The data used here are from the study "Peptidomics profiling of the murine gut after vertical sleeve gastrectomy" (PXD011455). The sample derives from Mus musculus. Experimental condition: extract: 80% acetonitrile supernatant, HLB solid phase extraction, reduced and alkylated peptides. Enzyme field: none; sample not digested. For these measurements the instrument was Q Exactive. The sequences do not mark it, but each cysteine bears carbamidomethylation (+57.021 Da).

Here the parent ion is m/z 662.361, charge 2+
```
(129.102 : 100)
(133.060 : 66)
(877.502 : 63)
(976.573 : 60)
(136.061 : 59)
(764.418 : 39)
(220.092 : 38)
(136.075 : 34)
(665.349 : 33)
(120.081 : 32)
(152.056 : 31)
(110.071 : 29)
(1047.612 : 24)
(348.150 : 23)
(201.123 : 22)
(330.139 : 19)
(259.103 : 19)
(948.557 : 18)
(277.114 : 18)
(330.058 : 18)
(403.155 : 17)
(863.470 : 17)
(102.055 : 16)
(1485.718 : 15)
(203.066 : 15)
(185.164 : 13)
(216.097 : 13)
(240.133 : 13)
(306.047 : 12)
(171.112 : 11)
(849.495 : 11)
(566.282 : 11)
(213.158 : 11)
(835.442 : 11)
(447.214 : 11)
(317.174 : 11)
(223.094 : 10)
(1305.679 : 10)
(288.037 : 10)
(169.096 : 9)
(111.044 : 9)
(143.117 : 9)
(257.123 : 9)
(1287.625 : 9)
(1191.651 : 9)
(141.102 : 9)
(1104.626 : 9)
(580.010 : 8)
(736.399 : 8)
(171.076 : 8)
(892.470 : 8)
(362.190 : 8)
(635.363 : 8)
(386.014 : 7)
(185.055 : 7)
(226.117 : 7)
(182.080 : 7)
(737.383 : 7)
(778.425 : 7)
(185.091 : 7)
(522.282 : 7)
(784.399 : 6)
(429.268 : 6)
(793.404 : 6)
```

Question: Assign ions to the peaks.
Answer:
- y1 +N, 133.060
- y2 +S, 220.092
- y3 +G, 277.114
- y4 +A, 348.150
- y5 +V, 447.214
- b5, 566.282
- b6 +V, 665.349
- b7 +V, 764.418
- b8 +I, 877.502
- b9 +V, 976.573
- b10 +A, 1047.612
- b11 +G, 1104.626
- b12 +S, 1191.651
- y2-NH3, 203.066
- y3-H2O, 259.103
- y4-H2O, 330.139
- b3-NH3, 226.117
- b4-H2O, 362.190
- int(VA-CO), 143.117
- int(VA), 171.112
- int(VI-CO), 185.164
- int(VI), 213.158
- int(AGS), 216.097
- int(HWVV), 522.282
- Imm-H, 110.071

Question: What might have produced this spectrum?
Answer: GGKHWVVIVAGSN (very strong, 99%)